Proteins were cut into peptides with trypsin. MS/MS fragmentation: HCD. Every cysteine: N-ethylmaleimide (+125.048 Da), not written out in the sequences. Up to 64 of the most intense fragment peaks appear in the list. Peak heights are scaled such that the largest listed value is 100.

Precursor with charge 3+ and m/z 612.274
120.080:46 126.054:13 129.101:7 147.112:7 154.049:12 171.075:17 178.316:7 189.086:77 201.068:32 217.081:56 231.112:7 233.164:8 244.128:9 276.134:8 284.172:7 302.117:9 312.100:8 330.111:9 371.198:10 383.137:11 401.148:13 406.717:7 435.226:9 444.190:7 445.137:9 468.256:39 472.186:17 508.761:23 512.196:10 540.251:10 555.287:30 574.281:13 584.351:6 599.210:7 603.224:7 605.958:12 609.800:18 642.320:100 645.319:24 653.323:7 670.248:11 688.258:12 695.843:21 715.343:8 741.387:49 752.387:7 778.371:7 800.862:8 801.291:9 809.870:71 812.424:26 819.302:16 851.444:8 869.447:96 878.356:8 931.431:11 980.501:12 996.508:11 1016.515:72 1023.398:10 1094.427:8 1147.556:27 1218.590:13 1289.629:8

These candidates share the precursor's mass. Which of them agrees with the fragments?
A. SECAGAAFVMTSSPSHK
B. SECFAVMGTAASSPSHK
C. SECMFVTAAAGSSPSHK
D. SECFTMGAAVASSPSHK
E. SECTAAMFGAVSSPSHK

Option E: SECTAAMFGAVSSPSHK.

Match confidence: confident, 99%
Fragment assignments:
147.112 y1
284.172 y2
468.256 y4
555.287 y5
642.320 y6
741.387 y7
812.424 y8
406.717 y8²⁺
869.447 y9
435.226 y9²⁺
1016.515 y10
508.761 y10²⁺
1147.556 y11
574.281 y11²⁺
1218.590 y12
609.800 y12²⁺
1289.629 y13
645.319 y13²⁺
695.843 y14²⁺
809.870 y15²⁺
540.251 y15³⁺
217.081 b2
445.137 b3
688.258 b6
819.302 b7
1023.398 b9
1094.427 b10
129.101 y1-H2O
851.444 y9-H2O
800.862 y15-H2O²⁺
599.210 b5-H2O
670.248 b6-H2O
801.291 b7-H2O
189.086 a2
244.128 internal-TAA
276.134 internal-FGA
302.117 internal-CT-CO
312.100 internal-CT-H2O
330.111 internal-CT
383.137 internal-CTA-H2O
401.148 internal-CTA
472.186 internal-CTAA
120.080 imm. F